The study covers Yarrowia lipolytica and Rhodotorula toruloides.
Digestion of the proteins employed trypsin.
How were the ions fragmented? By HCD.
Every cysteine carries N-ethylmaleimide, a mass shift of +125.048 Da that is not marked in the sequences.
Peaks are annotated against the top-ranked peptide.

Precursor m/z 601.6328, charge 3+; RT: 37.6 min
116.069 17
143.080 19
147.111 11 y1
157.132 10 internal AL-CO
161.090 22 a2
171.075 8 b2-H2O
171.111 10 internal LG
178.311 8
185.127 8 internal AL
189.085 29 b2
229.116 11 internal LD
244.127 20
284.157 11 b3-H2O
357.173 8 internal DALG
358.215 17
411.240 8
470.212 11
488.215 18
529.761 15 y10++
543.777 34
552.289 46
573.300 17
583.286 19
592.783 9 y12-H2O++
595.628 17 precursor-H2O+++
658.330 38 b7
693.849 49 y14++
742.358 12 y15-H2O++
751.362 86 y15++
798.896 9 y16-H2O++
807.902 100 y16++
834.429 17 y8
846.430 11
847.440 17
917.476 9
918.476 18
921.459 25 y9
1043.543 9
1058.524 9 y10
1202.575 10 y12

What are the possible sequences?
STLDALGSHSSSSAQNLK
ID confidence: 0.99

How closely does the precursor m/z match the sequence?
The m/z should be 601.6341 in theory, so the error is -2.2 ppm.